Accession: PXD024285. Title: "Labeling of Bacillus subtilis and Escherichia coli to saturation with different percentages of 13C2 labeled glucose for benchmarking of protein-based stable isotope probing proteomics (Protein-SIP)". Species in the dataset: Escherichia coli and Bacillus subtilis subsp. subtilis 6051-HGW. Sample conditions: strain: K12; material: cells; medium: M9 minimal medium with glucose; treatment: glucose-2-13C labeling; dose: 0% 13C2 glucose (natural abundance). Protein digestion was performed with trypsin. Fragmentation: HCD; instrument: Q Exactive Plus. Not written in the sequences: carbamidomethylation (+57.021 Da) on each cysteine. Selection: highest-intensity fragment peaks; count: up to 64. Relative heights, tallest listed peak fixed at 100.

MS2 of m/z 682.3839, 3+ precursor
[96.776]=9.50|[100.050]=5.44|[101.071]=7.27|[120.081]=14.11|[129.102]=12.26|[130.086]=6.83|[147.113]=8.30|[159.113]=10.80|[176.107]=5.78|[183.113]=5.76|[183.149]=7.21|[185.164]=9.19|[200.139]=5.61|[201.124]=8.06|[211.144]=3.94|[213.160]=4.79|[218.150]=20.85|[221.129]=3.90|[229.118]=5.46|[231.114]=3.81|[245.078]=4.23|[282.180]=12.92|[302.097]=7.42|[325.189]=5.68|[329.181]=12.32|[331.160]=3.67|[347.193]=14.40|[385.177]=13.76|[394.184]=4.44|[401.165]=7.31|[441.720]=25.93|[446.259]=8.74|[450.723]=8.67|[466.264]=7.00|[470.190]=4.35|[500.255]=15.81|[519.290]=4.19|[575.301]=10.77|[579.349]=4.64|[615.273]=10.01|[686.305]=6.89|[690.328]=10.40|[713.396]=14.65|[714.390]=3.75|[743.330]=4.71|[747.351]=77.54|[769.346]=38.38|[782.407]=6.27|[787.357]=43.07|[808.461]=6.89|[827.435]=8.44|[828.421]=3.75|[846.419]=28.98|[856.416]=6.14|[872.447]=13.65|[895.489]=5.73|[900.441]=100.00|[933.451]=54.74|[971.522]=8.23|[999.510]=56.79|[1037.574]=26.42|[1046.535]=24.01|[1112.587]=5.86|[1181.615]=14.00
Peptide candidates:
1. TTQVPPSALLPLNPEQLAR | 90%
Error: -0.9 ppm; Matched intensity: 9%; Taxon: Escherichia coli; Observed mass: 2044.130 Da; Order taken from the database: T1-Q3, P5-A8, P11-L12, P14-R19
Labelled peaks: y6+ 713.396; y7+ +N 827.435; y9+ +PL 1037.574; y9++ 519.290; y15++ 808.461; b3+ +TTQ 331.160; b8+ 782.407; b9+ +L 895.489; immonium Q 101.071
Looks chimeric with: DRVEDATLVLSVGDEVEAK (3+, m/z 682.35): y1+ 147.113; y2+ 218.150; y3+ 347.193; y4+ 446.259; y5+ 575.301; b5+ 615.273; b6+ 686.305; y6+ 690.328; y7+ 747.351; b7+ 787.357; y8+ 846.419; b8+ 900.441; y9+ 933.451; b9+ 999.510; y10+ 1046.535; b10+ 1112.587